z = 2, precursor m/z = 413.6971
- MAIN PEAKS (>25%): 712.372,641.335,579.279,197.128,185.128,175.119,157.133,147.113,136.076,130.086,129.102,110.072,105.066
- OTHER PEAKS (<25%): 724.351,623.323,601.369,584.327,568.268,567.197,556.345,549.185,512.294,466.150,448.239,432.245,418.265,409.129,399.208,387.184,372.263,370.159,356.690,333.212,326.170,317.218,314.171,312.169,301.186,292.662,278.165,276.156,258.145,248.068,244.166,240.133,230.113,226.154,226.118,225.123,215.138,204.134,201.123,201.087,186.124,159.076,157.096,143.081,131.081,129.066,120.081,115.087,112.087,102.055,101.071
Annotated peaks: 147.113 y_1, 418.265 y_4, 278.165 y_5 2+, 409.129 b_3, 466.150 b_4, 567.197 b_5, 129.102 y_1-H2O, 130.086 y_1-NH3, 201.123 y_4-NH3 2+, 549.185 b_5-H2O, 101.071 Q immonium, 110.072 H immonium
Likeliest peptide: C(pyrocam)QHGTLK (confidence 75%)
Neutral mass: 825.380 Da

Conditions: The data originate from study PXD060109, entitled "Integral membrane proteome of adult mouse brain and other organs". The sample was obtained from Mus musculus. Recorded for this sample: genotype: wild type; material: lung; extract: integral membrane fraction (carbonate-extracted); time: adult. The protease used was trypsin.